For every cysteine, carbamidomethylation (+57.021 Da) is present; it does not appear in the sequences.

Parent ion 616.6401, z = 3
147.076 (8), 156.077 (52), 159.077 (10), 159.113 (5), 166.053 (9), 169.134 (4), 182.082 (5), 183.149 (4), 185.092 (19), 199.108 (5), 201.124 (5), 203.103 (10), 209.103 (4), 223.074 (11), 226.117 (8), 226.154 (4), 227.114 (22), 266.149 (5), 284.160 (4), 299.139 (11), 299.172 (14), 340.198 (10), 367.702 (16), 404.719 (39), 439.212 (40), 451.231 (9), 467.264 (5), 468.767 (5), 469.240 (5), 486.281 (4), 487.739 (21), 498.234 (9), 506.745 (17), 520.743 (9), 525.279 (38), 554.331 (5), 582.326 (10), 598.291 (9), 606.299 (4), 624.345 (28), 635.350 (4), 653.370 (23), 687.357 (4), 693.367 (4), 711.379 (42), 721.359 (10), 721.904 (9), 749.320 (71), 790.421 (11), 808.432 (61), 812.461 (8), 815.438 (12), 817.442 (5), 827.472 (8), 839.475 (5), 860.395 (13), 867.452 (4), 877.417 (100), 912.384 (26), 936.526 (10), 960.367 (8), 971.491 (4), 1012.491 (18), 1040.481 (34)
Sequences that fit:
1. KRSNEFDYPSVGQLAH 99%
Elemental formula: C81H122N24O26
Theoretical neutral mass: 1846.8962 Da
Mass error: +1.2 ppm
Cleavages seen: 9 of 15
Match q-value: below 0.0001
Source protein: Integrin beta-2 (Itgb2, P11835)
Residues: 295-310
Marked peaks:
156.077	y1
227.114	y2
340.198	y3
525.279	y5
624.345	y6
711.379	y7
808.432	y8
404.719	y8++
971.491	y9
486.281	b4
877.417	b7
439.212	b7++
1040.481	b8
520.743	b8++
209.103	y2-H2O
451.231	y4-NH3
226.117	y4-NH3++
693.367	y7-H2O
790.421	y8-H2O
598.291	b5-NH3
1012.491	a8
185.092	internal PS
266.149	internal PSV-H2O
284.160	internal PSV
299.172	internal GQL
469.240	internal PSVGQ
582.326	internal PSVGQL

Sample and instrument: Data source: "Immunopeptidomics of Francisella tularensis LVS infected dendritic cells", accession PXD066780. The peptides under study were measured in the absence of a protease digestion step. Measured on Q Exactive.